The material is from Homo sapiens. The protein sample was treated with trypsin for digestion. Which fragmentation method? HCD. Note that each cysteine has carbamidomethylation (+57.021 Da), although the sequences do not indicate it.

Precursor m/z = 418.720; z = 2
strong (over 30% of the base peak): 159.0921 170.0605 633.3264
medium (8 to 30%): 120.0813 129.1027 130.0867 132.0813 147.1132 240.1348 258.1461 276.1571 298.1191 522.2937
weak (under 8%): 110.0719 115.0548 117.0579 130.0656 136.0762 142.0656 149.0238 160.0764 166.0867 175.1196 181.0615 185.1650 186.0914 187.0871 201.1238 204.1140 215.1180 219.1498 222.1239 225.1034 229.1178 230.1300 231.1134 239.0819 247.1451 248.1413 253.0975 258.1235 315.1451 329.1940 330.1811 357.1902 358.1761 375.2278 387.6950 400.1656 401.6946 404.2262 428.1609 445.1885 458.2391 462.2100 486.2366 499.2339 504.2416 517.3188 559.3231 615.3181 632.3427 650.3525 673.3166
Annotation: [(120.0813, "immonium F"), (129.1027, "y1-H2O"), (130.0867, "y1-NH3"), (147.1132, "y1"), (159.0921, "immonium W"), (201.1238, "internal VE-CO"), (219.1498, "internal FV-CO"), (229.1178, "internal VE"), (247.1451, "internal FV"), (258.1461, "y2-H2O"), (276.1571, "y2"), (298.1191, "b2-NH3"), (315.1451, "b2"), (375.2278, "y3"), (445.1885, "b3-NH3"), (462.2100, "b3"), (522.2937, "y4"), (632.3427, "y5-H2O"), (633.3264, "y5-NH3"), (650.3525, "y5")]
Proposed peptide: WQFVEK
How sure: 99%
Modified residues: none; Molecular formula: C41H57N9O10; Calculated monoisotopic mass: 835.4228 Da; Matched intensity: 52%; Protein: Ribonuclease H2 subunit A (RNASEH2A, O75792); Residues: 193-198; Neutral mass: 835.425 Da